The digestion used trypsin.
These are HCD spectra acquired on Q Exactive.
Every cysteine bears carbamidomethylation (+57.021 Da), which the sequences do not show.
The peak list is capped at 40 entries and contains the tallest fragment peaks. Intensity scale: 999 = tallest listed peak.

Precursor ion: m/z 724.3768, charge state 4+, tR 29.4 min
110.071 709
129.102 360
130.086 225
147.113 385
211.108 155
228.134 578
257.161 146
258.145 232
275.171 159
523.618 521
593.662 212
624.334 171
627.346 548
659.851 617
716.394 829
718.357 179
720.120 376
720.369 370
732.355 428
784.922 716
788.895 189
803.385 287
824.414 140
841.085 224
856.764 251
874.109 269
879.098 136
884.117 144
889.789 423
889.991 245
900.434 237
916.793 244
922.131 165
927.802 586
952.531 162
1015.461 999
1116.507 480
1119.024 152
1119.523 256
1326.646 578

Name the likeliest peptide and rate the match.
INVMNRGDDTPLHLAASHGHRDIVQK
Estimated confidence: firm, 99%
Other possibilities: none in contention

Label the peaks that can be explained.
110.071: H immonium
129.102: y1-H2O
130.086: y1-NH3
147.113: y1
211.108: b2-NH3
228.134: b2
257.161: y2-H2O
258.145: y2-NH3
275.171: y2
523.618: y14+++
593.662: y16+++
624.334: y11++
627.346: y17+++
659.851: y12++
716.394: y13++
720.120: precursor-NH3++++
720.369: precursor-NH3++++ isotope
732.355: b13++
784.922: y14++
788.895: b14++
803.385: b22+++
824.414: b15++
841.085: b23+++
856.764: y23+++
874.109: b24+++
889.789: y24+++
889.991: y16++
900.434: b8
916.793: b25+++
927.802: y25+++
952.531: y8
1015.461: b9
1116.507: b10
1326.646: b12

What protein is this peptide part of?
Scaffold protein ILK (ILK, Q13418), residues 60 to 85.